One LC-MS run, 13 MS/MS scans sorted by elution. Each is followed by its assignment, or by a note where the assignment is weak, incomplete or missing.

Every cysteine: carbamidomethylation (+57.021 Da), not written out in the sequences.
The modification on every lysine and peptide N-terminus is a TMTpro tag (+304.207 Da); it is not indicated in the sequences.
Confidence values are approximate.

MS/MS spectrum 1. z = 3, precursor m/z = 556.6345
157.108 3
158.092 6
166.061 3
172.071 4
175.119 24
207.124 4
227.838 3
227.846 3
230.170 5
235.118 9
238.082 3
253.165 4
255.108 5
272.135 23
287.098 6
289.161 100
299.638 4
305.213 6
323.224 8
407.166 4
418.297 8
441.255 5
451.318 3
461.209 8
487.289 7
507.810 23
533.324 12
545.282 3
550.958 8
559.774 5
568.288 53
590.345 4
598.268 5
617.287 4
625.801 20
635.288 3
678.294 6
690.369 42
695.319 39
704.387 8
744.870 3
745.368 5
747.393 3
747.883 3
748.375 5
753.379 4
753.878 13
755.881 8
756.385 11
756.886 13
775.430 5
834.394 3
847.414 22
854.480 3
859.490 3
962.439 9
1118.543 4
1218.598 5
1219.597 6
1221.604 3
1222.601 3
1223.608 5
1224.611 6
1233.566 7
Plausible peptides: {"LN[Deamidated]GNLRPHGDNR": 0.99}
Fragment ions:
y1 175.119
y2 289.161
y4 461.209
y5 598.268
y5²⁺ 299.638
y6 695.319
y10²⁺ 568.288
y11²⁺ 625.801
b1 418.297
b2 533.324
b3 590.345
b4 704.387
b6²⁺ 487.289
b10²⁺ 690.369
b11²⁺ 747.393
y1-H2O 157.108
y1-NH3 158.092
y2-NH3 272.135
y6-NH3 678.294
y7-NH3 834.394
y10-NH3 1118.543
y10-NH3²⁺ 559.774
y11-NH3 1233.566
y11-NH3²⁺ 617.287
precursor-NH3³⁺ 550.958
internal-GN 172.071
internal-PH-CO 207.124
internal-PH 235.118
internal-N[Deamidated]GN 287.098
internal-PHGD 407.166
internal-GNLR 441.255
whole tag 305.213

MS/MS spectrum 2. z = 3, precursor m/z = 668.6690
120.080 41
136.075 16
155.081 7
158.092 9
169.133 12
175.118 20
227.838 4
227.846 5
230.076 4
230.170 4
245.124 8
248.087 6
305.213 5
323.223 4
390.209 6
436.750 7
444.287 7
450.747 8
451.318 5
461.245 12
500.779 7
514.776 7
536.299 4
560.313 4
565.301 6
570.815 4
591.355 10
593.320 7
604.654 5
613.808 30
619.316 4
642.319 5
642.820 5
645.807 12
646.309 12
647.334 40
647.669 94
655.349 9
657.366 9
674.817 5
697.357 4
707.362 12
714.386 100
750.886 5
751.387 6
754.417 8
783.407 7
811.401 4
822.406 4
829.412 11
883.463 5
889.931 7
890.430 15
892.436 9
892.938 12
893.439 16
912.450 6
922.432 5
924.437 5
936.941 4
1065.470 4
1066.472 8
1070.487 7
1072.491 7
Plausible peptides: {"RFYEQM[Oxidation]N[Deamidated]GPVAGASR": 0.99}
Fragment ions:
y1 175.118
y4 390.209
y5 461.245
y6 560.313
y7 657.366
y8 714.386
y9 829.412
b4²⁺ 450.747
b5²⁺ 514.776
b7²⁺ 645.807
y1-NH3 158.092
y2-NH3 245.124
y8-NH3 697.357
y9-H2O 811.401
y10-CH4SO 912.450
b2-NH3 591.355
b3-NH3 754.417
b4-NH3 883.463
precursor-CH4SO³⁺ 647.334
F immonium 120.080
Y immonium 136.075
whole tag 305.213
b7²⁺ 13C 646.309

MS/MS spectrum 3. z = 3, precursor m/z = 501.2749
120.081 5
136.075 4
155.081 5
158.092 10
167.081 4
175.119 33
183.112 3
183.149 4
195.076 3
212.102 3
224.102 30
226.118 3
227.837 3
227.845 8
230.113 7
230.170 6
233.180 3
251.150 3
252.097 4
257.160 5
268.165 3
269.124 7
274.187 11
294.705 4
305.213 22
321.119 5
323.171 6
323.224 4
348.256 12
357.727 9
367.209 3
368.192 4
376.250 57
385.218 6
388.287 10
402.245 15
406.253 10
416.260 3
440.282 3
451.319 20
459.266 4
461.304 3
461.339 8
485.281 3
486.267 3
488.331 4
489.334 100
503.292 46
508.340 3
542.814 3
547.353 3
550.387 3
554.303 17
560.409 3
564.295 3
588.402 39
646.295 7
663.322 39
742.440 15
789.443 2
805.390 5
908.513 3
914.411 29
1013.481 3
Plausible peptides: {"ALVD[Dehydrated]GPCTQVR": 0.90}
Fragment ions:
y1 175.119
y2 274.187
y3 402.245
y4 503.292
y5 663.322
y8 914.411
y9 1013.481
b1 376.250
b2 489.334
b3 588.402
b5 742.440
y1-NH3 158.092
y2-NH3 257.160
y3-NH3 385.218
y4-H2O 485.281
y4-NH3 486.267
y5-NH3 646.295
a1 348.256
a2 461.339
a3 560.409
internal-GP 155.081
internal-TQ-H2O 212.102
internal-TQ 230.113
internal-D[Dehydrated]GP 252.097
whole tag 305.213

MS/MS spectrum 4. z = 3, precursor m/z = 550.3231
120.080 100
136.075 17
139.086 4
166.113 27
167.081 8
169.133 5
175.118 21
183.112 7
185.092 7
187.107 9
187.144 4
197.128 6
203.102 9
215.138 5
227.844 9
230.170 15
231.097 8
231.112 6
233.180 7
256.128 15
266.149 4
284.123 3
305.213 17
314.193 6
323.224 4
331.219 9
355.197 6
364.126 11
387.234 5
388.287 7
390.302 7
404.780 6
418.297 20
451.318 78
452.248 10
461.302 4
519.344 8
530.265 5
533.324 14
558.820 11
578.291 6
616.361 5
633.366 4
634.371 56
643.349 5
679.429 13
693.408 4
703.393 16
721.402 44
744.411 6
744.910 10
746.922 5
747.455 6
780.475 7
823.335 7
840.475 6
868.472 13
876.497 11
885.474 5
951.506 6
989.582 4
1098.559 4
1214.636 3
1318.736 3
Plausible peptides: {"LTDSFTEVK with an M+1 precursor": 0.99}
Fragment ions:
y1 451.318
y3 679.429
y4 780.475
b1 418.297
b2 519.344
b3 634.371
b4 721.402
b5 868.472
b7 1098.559
b3-H2O 616.361
b4-H2O 703.393
b6-H2O 951.506
a1 390.302
a4 693.408
a5 840.475
internal-TE-CO 203.102
internal-TE 231.097
F immonium 120.080
whole tag 305.213

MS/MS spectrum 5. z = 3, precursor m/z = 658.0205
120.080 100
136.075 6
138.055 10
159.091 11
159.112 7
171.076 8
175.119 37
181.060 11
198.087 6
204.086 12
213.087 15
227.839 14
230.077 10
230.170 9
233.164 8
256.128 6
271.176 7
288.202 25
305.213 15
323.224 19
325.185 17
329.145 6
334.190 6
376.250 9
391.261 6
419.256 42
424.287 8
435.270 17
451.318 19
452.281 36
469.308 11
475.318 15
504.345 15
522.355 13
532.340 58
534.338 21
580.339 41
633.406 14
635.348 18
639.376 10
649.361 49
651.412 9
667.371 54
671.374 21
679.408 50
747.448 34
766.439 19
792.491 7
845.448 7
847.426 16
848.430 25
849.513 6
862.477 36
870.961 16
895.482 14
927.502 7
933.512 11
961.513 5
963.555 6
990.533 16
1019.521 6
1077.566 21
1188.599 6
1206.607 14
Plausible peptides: {"FQSVESGAN[Deamidated]NVVFIR": 0.95}
Fragment ions:
y1 175.119
y2 288.202
y3 435.270
y4 534.338
y5 633.406
y6 747.448
y7 862.477
y8 933.512
y9 990.533
y10 1077.566
y11 1206.607
b1 452.281
b2 580.339
b3 667.371
b4 766.439
b5 895.482
y2-NH3 271.176
y7-NH3 845.448
y11-H2O 1188.599
b3-H2O 649.361
a1 424.287
a3 639.376
internal-N[Deamidated]N 230.077
internal-N[Deamidated]NV 329.145
F immonium 120.080
whole tag 305.213

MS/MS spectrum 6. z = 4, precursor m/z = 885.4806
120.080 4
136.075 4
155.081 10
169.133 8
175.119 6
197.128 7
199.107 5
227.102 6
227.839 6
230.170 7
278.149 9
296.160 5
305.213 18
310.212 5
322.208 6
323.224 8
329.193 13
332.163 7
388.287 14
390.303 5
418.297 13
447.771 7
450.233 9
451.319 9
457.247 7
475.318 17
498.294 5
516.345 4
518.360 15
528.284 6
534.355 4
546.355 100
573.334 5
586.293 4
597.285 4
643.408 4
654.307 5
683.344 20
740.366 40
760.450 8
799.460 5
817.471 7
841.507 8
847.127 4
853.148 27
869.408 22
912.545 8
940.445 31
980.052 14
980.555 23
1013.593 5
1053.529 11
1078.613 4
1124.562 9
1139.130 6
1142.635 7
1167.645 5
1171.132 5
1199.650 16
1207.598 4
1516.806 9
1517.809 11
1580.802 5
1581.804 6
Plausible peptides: {"IGAPPTATEGPETKPVLM[Oxidation]ALAEGPGAEGPR": 0.98}
Fragment ions:
y1 175.119
y3 329.193
y6 586.293
y7 683.344
y8 740.366
y9 869.408
y10 940.445
y11 1053.529
y12 1124.562
y16 1580.802
b1 418.297
b2 475.318
b3 546.355
b4 643.408
b6 841.507
b7 912.545
b8 1013.593
b9 1142.635
b10 1199.650
b14²⁺ 980.052
y13-CH4SO 1207.598
y16-CH4SO 1516.806
a1 390.303
a3 518.360
internal-GP 155.081
internal-PV-CO 169.133
internal-PV 197.128
internal-PT 199.107
internal-PE 227.102
internal-PPT-H2O 278.149
internal-PPT 296.160
internal-PVL 310.212
internal-LM[Oxidation]A 332.163
internal-PVLM[Oxidation] 457.247
internal-TK-H2O 516.345
internal-PVLM[Oxidation]A 528.284
internal-TK 534.355
internal-PPTATE 597.285
internal-PETK 760.450
whole tag 305.213
b14²⁺ 13C 980.555
y16-CH4SO 13C 1517.809
y16 13C 1581.804

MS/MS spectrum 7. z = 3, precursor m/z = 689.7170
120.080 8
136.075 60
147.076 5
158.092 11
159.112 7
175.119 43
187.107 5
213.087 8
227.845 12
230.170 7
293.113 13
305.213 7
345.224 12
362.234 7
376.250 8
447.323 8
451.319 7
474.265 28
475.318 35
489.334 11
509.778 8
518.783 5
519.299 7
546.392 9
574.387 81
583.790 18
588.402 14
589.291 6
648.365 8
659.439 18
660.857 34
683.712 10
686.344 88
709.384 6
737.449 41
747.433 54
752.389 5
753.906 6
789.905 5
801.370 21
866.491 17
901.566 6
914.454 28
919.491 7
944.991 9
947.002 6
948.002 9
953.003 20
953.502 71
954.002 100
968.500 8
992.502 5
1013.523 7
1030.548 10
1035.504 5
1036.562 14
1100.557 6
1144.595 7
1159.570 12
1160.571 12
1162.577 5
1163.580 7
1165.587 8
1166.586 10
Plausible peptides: {"AIVAIENPADVSVISSR with a sodium ion in place of a proton (+21.982 Da); the site is not settled": 0.90}
Fragment ions:
y1 175.119
y6 648.365
y7 747.433
y11²⁺ 583.790
y15²⁺ 789.905
b1 376.250
b2 489.334
b3 588.402
b4 659.439
b6 901.566
y1-NH3 158.092
y10-NH3 1035.504
precursor-H2O³⁺ 683.712
whole tag 305.213

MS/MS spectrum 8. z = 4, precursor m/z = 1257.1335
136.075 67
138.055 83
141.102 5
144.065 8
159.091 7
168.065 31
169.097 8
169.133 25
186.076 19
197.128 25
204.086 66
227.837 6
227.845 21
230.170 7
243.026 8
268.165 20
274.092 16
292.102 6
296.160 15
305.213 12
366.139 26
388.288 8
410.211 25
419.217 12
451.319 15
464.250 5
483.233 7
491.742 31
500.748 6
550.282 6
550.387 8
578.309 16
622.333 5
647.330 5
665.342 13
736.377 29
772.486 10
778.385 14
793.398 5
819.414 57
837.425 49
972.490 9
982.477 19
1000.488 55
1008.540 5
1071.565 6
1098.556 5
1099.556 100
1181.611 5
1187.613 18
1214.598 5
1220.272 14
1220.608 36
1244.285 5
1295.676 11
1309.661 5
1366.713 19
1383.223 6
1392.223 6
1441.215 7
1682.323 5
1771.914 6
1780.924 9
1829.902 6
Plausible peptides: {"GSESATYVPVAPPTPAWQPEIKPEPAWHDQDETS[Phospho]SVK with an M+1 precursor": 0.40, "GSESATYVPVAPPTPAWQPEIKPEPAWHDQDETSS[Phospho]VK with an M+1 precursor": 0.30, "GSESATYVPVAPPTPAWQPEIKPEPAWHDQDET[Phospho]SSVK with an M+1 precursor": 0.15}
Fragment ions, assuming the first:
y1 451.319
y2 550.387
y19²⁺ 1441.215
y23²⁺ 1682.323
y26²⁺ 1829.902
y26³⁺ 1220.272
b3 578.309
b4 665.342
b5 736.377
b6 837.425
b7 1000.488
b8 1099.556
b10 1295.676
b11 1366.713
y19-H3PO4²⁺ 1392.223
y26-H3PO4²⁺ 1780.924
b4-H2O 647.330
b6-H2O 819.414
b7-H2O 982.477
a7 972.490
a8 1071.565
internal-AP-CO 141.102
internal-AP 169.097
internal-VP-CO 169.133
internal-VP 197.128
internal-PVA 268.165
internal-PPT 296.160
internal-PPTPA 464.250
internal-PAWQ 483.233
internal-PEIK 772.486
Y immonium 136.075
W immonium 159.091
whole tag 305.213
y26³⁺ 13C 1220.608

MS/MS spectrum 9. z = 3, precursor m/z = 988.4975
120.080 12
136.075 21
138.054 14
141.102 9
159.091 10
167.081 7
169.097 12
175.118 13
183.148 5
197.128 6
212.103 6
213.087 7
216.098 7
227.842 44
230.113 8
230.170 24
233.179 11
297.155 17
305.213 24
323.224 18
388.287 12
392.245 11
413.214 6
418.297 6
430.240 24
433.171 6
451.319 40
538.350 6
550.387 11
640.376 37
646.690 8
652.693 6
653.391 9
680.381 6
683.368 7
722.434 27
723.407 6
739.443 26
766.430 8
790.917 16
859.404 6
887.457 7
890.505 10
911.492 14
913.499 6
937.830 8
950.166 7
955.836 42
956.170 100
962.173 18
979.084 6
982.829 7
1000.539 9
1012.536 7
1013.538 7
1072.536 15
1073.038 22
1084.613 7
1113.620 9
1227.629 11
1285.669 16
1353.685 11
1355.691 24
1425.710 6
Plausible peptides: {"SYQFGIIGN[Deamidated]DRVS[Phospho]GAGFSPSSK": 0.90}
Fragment ions:
y1 451.319
y2 538.350
y4 722.434
b1 392.245
b3 683.368
b5 887.457
b6 1000.539
b7 1113.620
b9 1285.669
y13-H3PO4²⁺ 790.917
b18-H3PO4²⁺ 1072.536
precursor-H3PO4³⁺ 955.836
F immonium 120.080
Y immonium 136.075
whole tag 305.213
precursor-H3PO4³⁺ 13C 956.170
b18-H3PO4²⁺ 13C 1073.038

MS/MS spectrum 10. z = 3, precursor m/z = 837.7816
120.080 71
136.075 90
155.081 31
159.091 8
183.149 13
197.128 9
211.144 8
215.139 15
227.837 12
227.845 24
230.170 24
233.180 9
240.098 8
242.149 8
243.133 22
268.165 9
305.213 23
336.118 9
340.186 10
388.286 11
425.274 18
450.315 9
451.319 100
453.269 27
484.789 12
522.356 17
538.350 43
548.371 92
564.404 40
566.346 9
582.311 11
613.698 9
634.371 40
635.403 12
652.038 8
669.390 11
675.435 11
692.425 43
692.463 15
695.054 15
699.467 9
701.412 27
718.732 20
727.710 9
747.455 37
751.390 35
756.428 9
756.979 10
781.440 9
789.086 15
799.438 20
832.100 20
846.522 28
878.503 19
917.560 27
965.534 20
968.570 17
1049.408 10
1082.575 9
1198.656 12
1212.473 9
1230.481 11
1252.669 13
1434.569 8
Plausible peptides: {"TIDLVAYGDIN[Deamidated]GFSAM[Oxidation]AK": 0.80, "anything else": 0.20}
Fragment ions:
y1 451.319
y2 522.356
y3 669.390
b3 634.371
b4 747.455
b5 846.522
b6 917.560
b9 1252.669
y8-CH4SO 1082.575
precursor-NH3³⁺ 832.100
internal-YGD 336.118
F immonium 120.080
Y immonium 136.075
whole tag 305.213

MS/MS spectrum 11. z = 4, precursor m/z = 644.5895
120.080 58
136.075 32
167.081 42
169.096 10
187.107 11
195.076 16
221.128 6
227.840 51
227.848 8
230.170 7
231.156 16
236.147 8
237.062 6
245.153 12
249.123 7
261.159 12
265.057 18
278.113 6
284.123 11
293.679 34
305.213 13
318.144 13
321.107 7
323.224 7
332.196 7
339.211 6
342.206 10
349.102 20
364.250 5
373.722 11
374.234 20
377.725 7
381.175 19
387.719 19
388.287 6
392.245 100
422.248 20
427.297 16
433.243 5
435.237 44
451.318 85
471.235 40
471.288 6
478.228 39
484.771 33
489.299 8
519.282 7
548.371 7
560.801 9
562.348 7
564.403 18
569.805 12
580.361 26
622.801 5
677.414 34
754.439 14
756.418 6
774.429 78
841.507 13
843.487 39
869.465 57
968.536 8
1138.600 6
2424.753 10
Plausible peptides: {"SPPPADVSTFLAFPS[Phospho]PEK": 0.99}
Fragment ions:
y1 451.318
y2 580.361
y3 677.414
y3²⁺ 339.211
y5²⁺ 471.235
b1 392.245
b2 489.299
b5 754.439
b6 869.465
b7 968.536
y2-H2O 562.348
y4-H3PO4²⁺ 373.722
y5-H3PO4 843.487
y5-H3PO4²⁺ 422.248
b2-H2O 471.288
b9-H2O 1138.600
a1 364.250
internal-PA 169.096
internal-VS 187.107
internal-TF-CO 221.128
internal-PS[Phospho]-CO 237.062
internal-TF 249.123
internal-FL 261.159
internal-PS[Phospho] 265.057
internal-PAD 284.123
internal-FLA 332.196
internal-PPAD 381.175
internal-TFLA 433.243
internal-PPPAD 478.228
F immonium 120.080
whole tag 305.213

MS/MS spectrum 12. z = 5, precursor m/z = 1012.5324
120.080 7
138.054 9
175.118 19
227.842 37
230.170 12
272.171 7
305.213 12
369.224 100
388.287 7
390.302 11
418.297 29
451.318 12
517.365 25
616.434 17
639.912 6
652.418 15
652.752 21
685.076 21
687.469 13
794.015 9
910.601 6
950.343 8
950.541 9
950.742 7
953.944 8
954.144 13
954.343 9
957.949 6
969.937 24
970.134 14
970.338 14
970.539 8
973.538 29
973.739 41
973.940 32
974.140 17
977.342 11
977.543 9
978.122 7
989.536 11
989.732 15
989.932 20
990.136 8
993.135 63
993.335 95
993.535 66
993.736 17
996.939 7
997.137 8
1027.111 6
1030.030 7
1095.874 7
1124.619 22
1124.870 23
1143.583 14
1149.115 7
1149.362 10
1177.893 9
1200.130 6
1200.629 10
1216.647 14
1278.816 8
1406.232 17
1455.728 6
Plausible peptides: {"IVVAGNNEDVS[Phospho]FSRPADLDLIQST[Phospho]PFKPLALKT[Phospho]PPR": 0.35, "IVVAGNNEDVSFS[Phospho]RPADLDLIQST[Phospho]PFKPLALKT[Phospho]PPR": 0.35, "IVVAGNNEDVS[Phospho]FSRPADLDLIQS[Phospho]TPFKPLALKT[Phospho]PPR": 0.10, "IVVAGNNEDVSFS[Phospho]RPADLDLIQS[Phospho]TPFKPLALKT[Phospho]PPR": 0.10, "anything else": 0.10}
Fragment ions, assuming the first:
y1 175.118
y2 272.171
y3 369.224
y12²⁺ 1027.111
y12³⁺ 685.076
b1 418.297
b2 517.365
b3 616.434
b4 687.469
b9 1216.647
y9-H3PO4 1278.816
y9-H3PO4²⁺ 639.912
y12-H3PO4²⁺ 978.122
b19-H3PO4²⁺ 1143.583
b20-H3PO4²⁺ 1200.130
a1 390.302
F immonium 120.080
whole tag 305.213
b20-H3PO4²⁺ 13C 1200.629

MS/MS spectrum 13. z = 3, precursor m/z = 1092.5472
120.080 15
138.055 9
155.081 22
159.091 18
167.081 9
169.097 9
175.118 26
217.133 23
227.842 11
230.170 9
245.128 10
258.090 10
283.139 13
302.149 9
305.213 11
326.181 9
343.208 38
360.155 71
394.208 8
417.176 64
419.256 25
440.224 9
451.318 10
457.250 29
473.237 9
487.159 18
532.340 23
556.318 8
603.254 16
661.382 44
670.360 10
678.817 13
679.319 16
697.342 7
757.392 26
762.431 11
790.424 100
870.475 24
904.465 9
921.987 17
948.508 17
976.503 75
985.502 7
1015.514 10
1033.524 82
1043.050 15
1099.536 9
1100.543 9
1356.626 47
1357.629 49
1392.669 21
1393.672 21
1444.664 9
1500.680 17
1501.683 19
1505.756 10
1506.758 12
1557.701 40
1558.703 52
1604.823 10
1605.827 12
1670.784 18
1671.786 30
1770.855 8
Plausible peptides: {"NIEEWGPFDLVIGGSPCNDLSNVNPAR with an M+1 precursor": 0.99}
Fragment ions:
y1 175.118
y3 343.208
y4 457.250
y5 556.318
y6 670.360
y7 757.392
y8 870.475
y9 985.502
y10 1099.536
y12 1356.626
y12²⁺ 678.817
y14 1500.680
y15 1557.701
y16 1670.784
b1 419.256
b2 532.340
b3 661.382
b4 790.424
b5 976.503
b6 1033.524
b9 1392.669
b10 1505.756
b11 1604.823
y3-NH3 326.181
y4-NH3 440.224
b6-H2O 1015.514
a4 762.431
a5 948.508
internal-GP 155.081
internal-PA 169.097
internal-PF-CO 217.133
internal-PF 245.128
internal-PC 258.090
internal-NPA 283.139
internal-GPF 302.149
internal-PFD 360.155
internal-GPFD 417.176
internal-PFDL 473.237
internal-PCND 487.159
F immonium 120.080
W immonium 159.091
whole tag 305.213
y12²⁺ 13C 679.319
y10 13C 1100.543
y12 13C 1357.629
b9 13C 1393.672
y14 13C 1501.683
b10 13C 1506.758
y15 13C 1558.703
b11 13C 1605.827
y16 13C 1671.786

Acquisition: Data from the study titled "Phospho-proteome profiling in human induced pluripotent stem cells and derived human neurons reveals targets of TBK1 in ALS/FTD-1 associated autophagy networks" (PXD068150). The sample material stems from Homo sapiens. The study identifies TBK1 phosphorylation targets linked to ALS/FTD by comparing isogenic induced pluripotent stem cell lines with different TBK1 genotypes, both as proliferating stem cells and as induced excitatory neurons. Samples were multiplexed with TMTpro 18-plex labels and analysed by phosphoproteomics normalised to protein abundance. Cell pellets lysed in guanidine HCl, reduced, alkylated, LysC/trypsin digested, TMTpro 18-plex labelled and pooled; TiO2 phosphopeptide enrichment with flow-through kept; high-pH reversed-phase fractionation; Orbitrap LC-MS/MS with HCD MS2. Experimental condition: method: TMTpro 18-plex, Orbitrap HCD MS2. Digested with trypsin. The fragmentation method was HCD.